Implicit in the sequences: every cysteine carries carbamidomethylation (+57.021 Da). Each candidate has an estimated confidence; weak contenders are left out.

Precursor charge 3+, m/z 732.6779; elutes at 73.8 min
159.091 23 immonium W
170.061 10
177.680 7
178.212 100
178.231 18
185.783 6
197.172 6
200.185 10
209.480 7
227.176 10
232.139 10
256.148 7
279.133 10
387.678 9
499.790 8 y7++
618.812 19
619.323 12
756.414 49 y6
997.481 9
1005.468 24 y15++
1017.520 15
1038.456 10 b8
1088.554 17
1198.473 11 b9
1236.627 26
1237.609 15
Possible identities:
1) WGEDNHWICK(gg)PWNLAR: 0.90
PTMs: a diglycine remnant of ubiquitin on K10
Precursor mass error: -0.0 ppm
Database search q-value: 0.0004
Species: Homo sapiens

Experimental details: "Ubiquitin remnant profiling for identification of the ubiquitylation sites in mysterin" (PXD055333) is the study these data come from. Species sampled: Homo sapiens. Sample details: strain: HEK293T; material: cells; genotype: mysterin RZ finger mutant (H4509A) overexpression; extract: K-ε-GG ubiquitin remnant peptide enrichment. The peptides result from digestion with trypsin. Fragment spectra were generated by HCD and measured on Orbitrap Fusion Lumos.